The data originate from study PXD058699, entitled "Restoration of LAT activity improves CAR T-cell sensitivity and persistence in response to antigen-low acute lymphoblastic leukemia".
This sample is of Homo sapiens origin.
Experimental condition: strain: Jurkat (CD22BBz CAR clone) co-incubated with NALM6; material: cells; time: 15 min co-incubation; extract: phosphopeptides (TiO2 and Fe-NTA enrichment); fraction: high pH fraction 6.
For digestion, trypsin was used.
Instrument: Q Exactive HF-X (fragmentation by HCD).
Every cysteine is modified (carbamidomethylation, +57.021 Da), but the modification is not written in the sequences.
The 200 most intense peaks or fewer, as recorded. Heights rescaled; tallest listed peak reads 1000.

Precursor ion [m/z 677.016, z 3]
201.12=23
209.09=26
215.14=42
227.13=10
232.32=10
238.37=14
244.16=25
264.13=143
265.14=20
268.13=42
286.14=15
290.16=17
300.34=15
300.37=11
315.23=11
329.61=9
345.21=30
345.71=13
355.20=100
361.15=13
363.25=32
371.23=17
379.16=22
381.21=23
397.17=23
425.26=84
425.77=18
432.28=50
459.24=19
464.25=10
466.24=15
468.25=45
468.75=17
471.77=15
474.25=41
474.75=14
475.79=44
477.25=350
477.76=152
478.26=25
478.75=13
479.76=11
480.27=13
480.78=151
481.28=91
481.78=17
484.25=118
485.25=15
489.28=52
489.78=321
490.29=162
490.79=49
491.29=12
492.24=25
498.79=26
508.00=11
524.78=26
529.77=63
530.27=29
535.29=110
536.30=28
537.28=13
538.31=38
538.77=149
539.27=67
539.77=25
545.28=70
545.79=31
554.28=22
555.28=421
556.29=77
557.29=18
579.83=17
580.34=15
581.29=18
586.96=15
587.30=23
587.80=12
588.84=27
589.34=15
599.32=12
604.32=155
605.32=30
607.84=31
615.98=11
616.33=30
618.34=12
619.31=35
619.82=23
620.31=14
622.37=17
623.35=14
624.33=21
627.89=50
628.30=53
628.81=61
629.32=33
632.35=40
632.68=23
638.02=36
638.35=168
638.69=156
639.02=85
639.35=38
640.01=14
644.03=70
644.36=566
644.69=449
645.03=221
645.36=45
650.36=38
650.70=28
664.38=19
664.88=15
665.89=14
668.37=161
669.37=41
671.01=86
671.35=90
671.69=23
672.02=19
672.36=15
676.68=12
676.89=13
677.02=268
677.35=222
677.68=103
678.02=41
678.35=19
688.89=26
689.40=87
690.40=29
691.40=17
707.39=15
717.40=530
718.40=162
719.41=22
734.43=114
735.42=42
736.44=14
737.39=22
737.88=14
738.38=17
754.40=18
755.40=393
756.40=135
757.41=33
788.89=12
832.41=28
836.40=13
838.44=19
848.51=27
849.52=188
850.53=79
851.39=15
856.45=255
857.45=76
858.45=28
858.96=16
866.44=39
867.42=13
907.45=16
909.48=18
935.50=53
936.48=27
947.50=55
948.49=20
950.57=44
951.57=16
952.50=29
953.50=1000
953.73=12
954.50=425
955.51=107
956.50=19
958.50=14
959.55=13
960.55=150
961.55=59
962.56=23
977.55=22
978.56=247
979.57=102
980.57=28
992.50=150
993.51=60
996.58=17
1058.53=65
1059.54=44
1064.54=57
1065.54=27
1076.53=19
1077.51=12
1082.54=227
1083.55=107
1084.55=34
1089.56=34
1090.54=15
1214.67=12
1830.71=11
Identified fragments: 355.20 [y3] | 484.25 [y4] | 555.28 [y5] | 668.37 [y6] | 755.40 [y7] | 856.45 [y8] | 953.50 [y9] | 477.25 [y9²⁺] | 1082.54 [y10] | 1214.67 [y11] | 607.84 [y11²⁺] | 664.38 [y12²⁺] | 201.12 [b2] | 363.25 [b3] | 535.29 [b5] | 947.50 [b8] | 474.25 [b8²⁺] | 1076.53 [b9] | 538.77 [b9²⁺] | 587.30 [b10²⁺] | 466.24 [y4-H2O] | 537.28 [y5-H2O] | 650.36 [y6-H2O] | 737.39 [y7-H2O] | 838.44 [y8-H2O] | 935.50 [y9-H2O] | 936.48 [y9-NH3] | 468.25 [y9-H2O²⁺] | 1064.54 [y10-H2O] | 604.32 [b6-H3PO4] | 717.40 [b7-H3PO4] | 849.52 [b8-H3PO4] | 425.26 [b8-H3PO4²⁺] | 978.56 [b9-H3PO4] | 1058.53 [b9-H2O] | 489.78 [b9-H3PO4²⁺] | 529.77 [b9-H2O²⁺] | 538.31 [b10-H3PO4²⁺] | 588.84 [b11-H3PO4²⁺] | 628.81 [b11-H2O²⁺] | 632.35 [b12-H3PO4²⁺] | 688.89 [b13-H3PO4²⁺] | 644.36 [precursor-H3PO4³⁺] | 671.01 [precursor-H2O³⁺] | 677.02 [precursor³⁺] | 268.13 [int PTS-H2O] | 286.14 [int PTS] | 425.77 [b8-H3PO4²⁺+i] | 468.75 [y9-H2O²⁺+i] | 474.75 [b8²⁺+i] | 477.76 [y9²⁺+i] | 478.26 [y9²⁺+2i] | 485.25 [y4+i] | 490.29 [b9-H3PO4²⁺+i] | 490.79 [b9-H3PO4²⁺+2i] | 491.29 [b9-H3PO4²⁺+3i] | 530.27 [b9-H2O²⁺+i] | 536.30 [b5+i] | 539.27 [b9²⁺+i] | 539.77 [b9²⁺+2i] | 556.29 [y5+i] | 557.29 [y5+2i] | 587.80 [b10²⁺+i] | 589.34 [b11-H3PO4²⁺+i] | 605.32 [b6-H3PO4+i] | 644.69 [precursor-H3PO4³⁺+i] | 645.03 [precursor-H3PO4³⁺+2i] | 645.36 [precursor-H3PO4³⁺+3i] | 664.88 [y12²⁺+i] | 669.37 [y6+i] | 671.35 [precursor-H2O³⁺+i] | 671.69 [precursor-H2O³⁺+2i] | 672.02 [precursor-H2O³⁺+3i] | 677.35 [precursor³⁺+i] | 677.68 [precursor³⁺+2i] | 678.02 [precursor³⁺+3i] | 718.40 [b7-H3PO4+i] | 719.41 [b7-H3PO4+2i] | 738.38 [y7-H2O+i] | 756.40 [y7+i] | 757.41 [y7+2i] | 850.53 [b8-H3PO4+i] | 857.45 [y8+i] | 858.45 [y8+2i] | 954.50 [y9+i] | 955.51 [y9+2i] | 979.57 [b9-H3PO4+i] | 980.57 [b9-H3PO4+2i] | 1059.54 [b9-H2O+i] | 1065.54 [y10-H2O+i] | 1083.55 [y10+i] | 1084.55 [y10+2i]
Peptide matches:
1) LSR(+6.02)GDS(+79.97)LK(+4.03)EPTSIAESSR(+6.02) (prob. 99%)
Formula: C67[13C]12H134[2H]4N25O34P
Intensity explained: 74%
Cleavages seen: 13 of 17
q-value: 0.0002
From protein: Palmitoyltransferase ZDHHC5 (ZDHHC5, Q9C0B5)
Protein positions: 375-392
Protein's organism: Homo sapiens